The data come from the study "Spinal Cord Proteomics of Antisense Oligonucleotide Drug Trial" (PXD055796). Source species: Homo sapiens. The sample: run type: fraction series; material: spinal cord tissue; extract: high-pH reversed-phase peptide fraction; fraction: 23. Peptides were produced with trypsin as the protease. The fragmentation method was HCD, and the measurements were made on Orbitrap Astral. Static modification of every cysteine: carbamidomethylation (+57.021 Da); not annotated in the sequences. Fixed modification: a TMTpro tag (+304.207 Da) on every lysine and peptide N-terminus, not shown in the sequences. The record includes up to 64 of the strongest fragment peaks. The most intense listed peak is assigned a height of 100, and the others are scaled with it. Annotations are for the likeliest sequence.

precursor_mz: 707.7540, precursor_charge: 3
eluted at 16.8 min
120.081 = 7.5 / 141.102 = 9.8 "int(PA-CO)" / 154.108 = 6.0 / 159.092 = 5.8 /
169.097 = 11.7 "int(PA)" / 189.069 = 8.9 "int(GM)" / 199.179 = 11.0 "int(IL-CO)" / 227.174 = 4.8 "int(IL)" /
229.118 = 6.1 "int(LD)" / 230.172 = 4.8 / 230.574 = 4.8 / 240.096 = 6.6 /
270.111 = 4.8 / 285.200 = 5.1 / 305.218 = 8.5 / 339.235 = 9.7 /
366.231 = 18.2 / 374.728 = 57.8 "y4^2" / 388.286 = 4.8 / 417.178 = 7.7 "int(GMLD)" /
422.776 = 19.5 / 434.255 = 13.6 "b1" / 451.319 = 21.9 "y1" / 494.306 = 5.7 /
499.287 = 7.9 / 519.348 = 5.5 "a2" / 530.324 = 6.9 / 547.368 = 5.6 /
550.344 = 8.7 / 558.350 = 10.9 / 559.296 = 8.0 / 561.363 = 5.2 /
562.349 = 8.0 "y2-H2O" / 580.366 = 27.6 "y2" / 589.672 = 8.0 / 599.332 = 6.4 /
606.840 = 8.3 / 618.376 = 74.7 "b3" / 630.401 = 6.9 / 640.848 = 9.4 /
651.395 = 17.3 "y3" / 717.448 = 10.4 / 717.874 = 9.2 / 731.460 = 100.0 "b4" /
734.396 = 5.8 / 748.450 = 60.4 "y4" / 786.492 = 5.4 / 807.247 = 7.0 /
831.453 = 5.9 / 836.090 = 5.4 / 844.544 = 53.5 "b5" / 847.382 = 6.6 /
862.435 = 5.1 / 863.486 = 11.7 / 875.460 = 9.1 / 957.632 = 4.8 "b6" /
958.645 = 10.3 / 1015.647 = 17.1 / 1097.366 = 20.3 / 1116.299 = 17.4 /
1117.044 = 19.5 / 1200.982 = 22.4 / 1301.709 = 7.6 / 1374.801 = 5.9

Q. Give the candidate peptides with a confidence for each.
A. ELAILLGMLDPAEK, 0.99

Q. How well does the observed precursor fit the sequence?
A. The theoretical value, m/z 707.7543, yields a relative error of -0.5 ppm.